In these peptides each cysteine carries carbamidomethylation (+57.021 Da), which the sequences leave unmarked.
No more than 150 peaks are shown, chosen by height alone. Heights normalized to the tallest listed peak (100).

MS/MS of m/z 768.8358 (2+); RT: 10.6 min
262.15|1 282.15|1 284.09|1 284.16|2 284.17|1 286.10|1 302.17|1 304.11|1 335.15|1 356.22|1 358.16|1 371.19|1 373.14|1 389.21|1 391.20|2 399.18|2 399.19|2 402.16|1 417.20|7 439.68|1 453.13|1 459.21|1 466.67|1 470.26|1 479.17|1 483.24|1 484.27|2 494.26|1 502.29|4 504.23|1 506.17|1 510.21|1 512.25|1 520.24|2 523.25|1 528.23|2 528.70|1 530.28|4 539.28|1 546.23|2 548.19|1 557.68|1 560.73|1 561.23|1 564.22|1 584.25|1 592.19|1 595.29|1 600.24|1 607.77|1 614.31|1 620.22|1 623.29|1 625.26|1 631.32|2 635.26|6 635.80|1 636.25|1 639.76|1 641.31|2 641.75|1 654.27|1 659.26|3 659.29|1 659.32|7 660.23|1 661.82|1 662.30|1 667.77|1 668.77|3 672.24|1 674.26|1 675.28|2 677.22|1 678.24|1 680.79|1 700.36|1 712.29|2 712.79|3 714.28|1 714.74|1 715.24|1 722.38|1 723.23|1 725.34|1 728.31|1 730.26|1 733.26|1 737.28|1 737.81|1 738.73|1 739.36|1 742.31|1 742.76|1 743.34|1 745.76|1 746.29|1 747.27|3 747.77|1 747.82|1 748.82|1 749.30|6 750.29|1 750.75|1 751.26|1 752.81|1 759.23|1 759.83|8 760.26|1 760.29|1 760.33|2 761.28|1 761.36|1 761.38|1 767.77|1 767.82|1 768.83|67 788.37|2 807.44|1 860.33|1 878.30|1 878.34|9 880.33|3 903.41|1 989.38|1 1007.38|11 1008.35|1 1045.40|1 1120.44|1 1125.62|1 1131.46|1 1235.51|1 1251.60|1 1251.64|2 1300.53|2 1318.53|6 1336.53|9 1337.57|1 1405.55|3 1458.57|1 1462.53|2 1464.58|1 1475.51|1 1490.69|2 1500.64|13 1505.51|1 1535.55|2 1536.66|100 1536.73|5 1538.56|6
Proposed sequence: LSTDLEENDEESR
Est. probability: 0.99
Precursor error: -1.1 ppm
Matched intensity: 72%
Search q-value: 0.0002
Protein match: Alpha-glucan phosphorylase (Amuc_0235, B2UMC9)
Residues: 132-144
Specificity: one end was not made by the enzyme
Residues whose order the peaks leave open: S12-R13
Fragment ions:
ion	m/z
y2	262.15
b3-H2O	284.16
int. STD-H2O	286.10
b3	302.17
int. STD	304.11
int. DLE	358.16
int. EEN	373.14
y3	391.20
b4-H2O	399.19
b4	417.20
y7++	439.68
int. TDLE	459.21
a5	502.29
y4	520.24
b5	530.28
y9++	560.73
y9++ iso1	561.23
y5	635.26
b6-H2O	641.31
b6	659.32
y11++	668.77
y12++	712.29
y12++ iso1	712.79
y6	749.30
precursor-H2O++	759.83
precursor-H2O++ iso1	760.33
precursor++	768.83
b7	788.37
y7-H2O	860.33
y7	878.34
y8-H2O	989.38
y8	1007.38
y10	1235.51
y11-H2O	1318.53
y11	1336.53
y12-H2O	1405.55
precursor	1536.66

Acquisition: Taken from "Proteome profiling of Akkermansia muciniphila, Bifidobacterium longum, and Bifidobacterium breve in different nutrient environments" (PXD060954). Derived from Akkermansia muciniphila ATCC BAA-835. Sample details: strain: ATCC BAA-835; treatment: monoculture; medium: BHI base medium; material: cell pellet; time: 24 h. Digestion: trypsin. The mass spectrometer used for acquisition was timsTOF Pro.